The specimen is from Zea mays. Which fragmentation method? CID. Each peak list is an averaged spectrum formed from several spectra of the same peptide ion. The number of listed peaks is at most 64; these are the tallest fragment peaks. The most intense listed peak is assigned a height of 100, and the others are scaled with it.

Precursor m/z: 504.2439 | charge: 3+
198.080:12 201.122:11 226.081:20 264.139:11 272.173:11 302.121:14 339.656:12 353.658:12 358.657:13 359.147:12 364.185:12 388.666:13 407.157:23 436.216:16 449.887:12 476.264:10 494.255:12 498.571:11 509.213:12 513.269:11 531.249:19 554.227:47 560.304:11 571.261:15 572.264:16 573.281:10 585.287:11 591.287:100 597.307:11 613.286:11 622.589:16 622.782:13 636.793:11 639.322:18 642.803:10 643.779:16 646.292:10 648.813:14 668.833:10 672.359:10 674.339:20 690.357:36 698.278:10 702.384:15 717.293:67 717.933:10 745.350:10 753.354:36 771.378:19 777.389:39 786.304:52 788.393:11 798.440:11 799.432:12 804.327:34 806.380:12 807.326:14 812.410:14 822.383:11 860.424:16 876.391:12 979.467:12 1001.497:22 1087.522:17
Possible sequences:
* QSAHFYSVDITDK [99%]
Chemical formula: C67H99N17O23
Assignments: 476.26 is y4+, 591.29 is y5+, 690.36 is y6+, 777.39 is y7+, 1087.52 is y9+, 571.26 is b5+, 573.28 is y5-H2O+, 672.36 is y6-H2O+, 198.08 is b2-H2O+, 407.16 is b4-NH3+, 554.23 is b5-NH3+, 717.29 is b6-NH3+, 358.66 is b6-H2O++, 359.15 is b6-NH3++, 804.33 is b7-NH3+, 509.21 is b9-H2O++, 498.57 is prec-NH3+++